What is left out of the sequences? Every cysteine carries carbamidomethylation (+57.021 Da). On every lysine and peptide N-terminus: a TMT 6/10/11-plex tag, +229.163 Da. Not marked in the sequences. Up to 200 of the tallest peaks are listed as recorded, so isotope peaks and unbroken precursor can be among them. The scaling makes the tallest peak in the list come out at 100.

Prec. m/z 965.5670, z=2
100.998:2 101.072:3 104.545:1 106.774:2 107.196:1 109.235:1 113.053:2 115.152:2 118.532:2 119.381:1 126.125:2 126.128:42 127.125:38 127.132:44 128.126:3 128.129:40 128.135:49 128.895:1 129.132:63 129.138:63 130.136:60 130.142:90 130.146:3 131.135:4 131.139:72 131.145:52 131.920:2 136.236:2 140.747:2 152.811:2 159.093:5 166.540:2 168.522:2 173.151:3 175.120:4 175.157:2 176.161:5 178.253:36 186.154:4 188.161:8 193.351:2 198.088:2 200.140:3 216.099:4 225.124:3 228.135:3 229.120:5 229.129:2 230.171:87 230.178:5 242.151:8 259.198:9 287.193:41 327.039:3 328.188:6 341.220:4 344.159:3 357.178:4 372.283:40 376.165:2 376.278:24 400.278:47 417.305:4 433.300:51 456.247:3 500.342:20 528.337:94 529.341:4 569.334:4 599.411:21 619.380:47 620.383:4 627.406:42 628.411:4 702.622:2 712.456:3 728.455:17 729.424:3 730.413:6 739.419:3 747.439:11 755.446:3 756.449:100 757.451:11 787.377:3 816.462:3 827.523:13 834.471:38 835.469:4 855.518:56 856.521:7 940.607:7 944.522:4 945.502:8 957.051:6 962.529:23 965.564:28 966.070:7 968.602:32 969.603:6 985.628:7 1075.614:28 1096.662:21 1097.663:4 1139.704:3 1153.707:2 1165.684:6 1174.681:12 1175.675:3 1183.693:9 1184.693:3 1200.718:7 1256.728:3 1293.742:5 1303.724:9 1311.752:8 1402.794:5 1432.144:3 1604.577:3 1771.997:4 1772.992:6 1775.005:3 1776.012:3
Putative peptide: GIQVEVLQSQWGK
Posterior probability: 0.99
Formula: C82[13C]8H146N20[15N]2O24
Precursor mass error: +5.4 ppm
Cleavages seen: 12 of 12
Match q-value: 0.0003
Termini: one end was not made by the enzyme
Residues whose order the peaks leave open: none
Assigned peaks:
* 101.07 = Q immonium
* 126.13 = reporter
* 126.13 = reporter
* 127.13 = reporter
* 127.13 = reporter
* 128.13 = reporter
* 128.13 = reporter
* 128.14 = reporter
* 129.13 = reporter
* 129.14 = reporter
* 130.14 = reporter
* 130.14 = reporter
* 130.15 = reporter
* 131.14 = reporter
* 131.14 = reporter
* 131.15 = reporter
* 159.09 = W immonium
* 198.09 = int QS-H2O
* 200.14 = int QV-CO
* 216.10 = int QS
* 228.14 = int QV
* 229.12 = int VE
* 230.17 = intact tag
* 242.15 = int IQ
* 259.20 = a1
* 287.19 = b1
* 328.19 = int VEV
* 341.22 = int IQV
* 344.16 = int QSQ
* 357.18 = int QVE
* 372.28 = a2
* 376.28 = y1
* 400.28 = b2
* 433.30 = y2
* 456.25 = int QVEV
* 500.34 = a3
* 528.34 = b3
* 529.34 = b3 M+1
* 599.41 = a4
* 619.38 = y3
* 620.38 = y3 M+1
* 627.41 = b4
* 628.41 = b4 M+1
* 728.46 = a5
* 729.42 = y4-H2O
* 730.41 = y4-NH3
* 739.42 = b5-NH3
* 747.44 = y4
* 756.45 = b5
* 757.45 = b5 M+1
* 816.46 = y5-H2O
* 827.52 = a6
* 834.47 = y5
* 835.47 = y5 M+1
* 855.52 = b6
* 856.52 = b6 M+1
* 940.61 = a7
* 944.52 = y6-H2O
* 945.50 = y6-NH3
* 957.05 = prec-NH3++
* 962.53 = y6
* 965.56 = prec++
* 966.07 = prec++ M+1
* 968.60 = b7
* 969.60 = b7 M+1
* 1075.61 = y7
* 1096.66 = b8
* 1097.66 = b8 M+1
* 1165.68 = b9-H2O
* 1174.68 = y8
* 1175.68 = y8 M+1
* 1183.69 = b9
* 1184.69 = b9 M+1
* 1293.74 = b10-H2O
* 1303.72 = y9
* 1311.75 = b10
* 1402.79 = y10

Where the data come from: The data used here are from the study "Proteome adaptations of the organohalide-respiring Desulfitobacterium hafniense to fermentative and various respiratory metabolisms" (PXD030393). Derived from Desulfitobacterium hafniense DCB-2. Sample details: strain: DCB-2; material: cells; extract: OFF-Gel peptide fraction; fraction: 07. Cleavage enzyme: trypsin. MS instrument: Orbitrap Fusion Lumos | fragmentation: HCD.